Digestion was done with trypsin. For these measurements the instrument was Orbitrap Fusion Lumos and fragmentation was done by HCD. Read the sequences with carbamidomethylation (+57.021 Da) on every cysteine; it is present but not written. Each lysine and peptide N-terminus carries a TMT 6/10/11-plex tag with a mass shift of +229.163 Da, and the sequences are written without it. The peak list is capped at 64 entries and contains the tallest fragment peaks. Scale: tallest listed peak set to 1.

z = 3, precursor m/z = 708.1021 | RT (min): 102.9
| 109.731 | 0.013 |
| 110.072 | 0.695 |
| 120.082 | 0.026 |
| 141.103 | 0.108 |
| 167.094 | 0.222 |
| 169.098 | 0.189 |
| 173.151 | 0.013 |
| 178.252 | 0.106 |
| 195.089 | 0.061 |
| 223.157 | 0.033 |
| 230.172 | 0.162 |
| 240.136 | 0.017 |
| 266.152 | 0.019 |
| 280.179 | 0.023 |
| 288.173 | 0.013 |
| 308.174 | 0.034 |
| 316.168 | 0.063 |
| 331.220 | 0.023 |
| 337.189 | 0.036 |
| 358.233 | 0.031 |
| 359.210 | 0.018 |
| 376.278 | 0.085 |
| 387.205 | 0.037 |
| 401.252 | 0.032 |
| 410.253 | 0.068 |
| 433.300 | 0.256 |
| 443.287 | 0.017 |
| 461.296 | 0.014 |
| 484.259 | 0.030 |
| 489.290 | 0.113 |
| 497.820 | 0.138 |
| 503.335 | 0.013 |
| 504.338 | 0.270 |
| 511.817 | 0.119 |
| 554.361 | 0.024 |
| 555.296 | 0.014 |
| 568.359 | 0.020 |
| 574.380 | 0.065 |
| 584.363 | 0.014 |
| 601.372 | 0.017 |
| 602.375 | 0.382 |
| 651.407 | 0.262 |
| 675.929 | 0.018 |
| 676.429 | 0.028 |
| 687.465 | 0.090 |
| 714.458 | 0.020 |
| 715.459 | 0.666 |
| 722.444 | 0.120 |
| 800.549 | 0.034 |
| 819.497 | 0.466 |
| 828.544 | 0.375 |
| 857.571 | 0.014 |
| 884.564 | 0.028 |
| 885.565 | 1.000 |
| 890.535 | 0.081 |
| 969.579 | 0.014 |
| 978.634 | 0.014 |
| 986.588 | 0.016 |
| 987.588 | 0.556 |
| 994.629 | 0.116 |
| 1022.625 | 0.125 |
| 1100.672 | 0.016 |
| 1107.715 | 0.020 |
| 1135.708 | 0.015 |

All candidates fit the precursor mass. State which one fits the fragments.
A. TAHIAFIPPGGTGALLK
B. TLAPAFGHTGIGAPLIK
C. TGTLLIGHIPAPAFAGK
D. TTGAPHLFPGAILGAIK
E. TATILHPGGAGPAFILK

TGTLLIGHIPAPAFAGK (C). Per candidate, the matched b and y ions number 2 for A, 2 for B, 20 for C, 3 for D and 2 for E.

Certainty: 0.99
Ion assignments: 885.565 -> b7, 110.072 -> Imm-H, 715.459 -> b5, 987.588 -> y8, 819.497 -> y6, 602.375 -> b4, 828.544 -> b6, 504.338 -> y3, 651.407 -> y4, 433.300 -> y2, 167.094 -> int. GH-CO, 169.098 -> int. PA, 230.172 -> tag ion, 1022.625 -> b8, 722.444 -> y5, 511.817 -> b8^2, 994.629 -> a8, 489.290 -> b3, 141.103 -> int. PA-CO, 687.465 -> a5, 376.278 -> y1, 890.535 -> y7, 410.253 -> y6^2, 574.380 -> a4, 316.168 -> int. PAF, 195.089 -> int. GH, 387.205 -> int. APAF, 337.189 -> int. PAPA, 308.174 -> int. IGH, 800.549 -> a6, 484.259 -> int. PAPAF, 120.082 -> Imm-F, 331.220 -> b1, 568.359 -> b9^2, 1107.715 -> a9, 266.152 -> int. PAP, 240.136 -> int. APA, 1100.672 -> y9, 1135.708 -> b9, 461.296 -> a3, 857.571 -> a7, 584.363 -> b4-H2O, 555.296 -> int. PAPAFA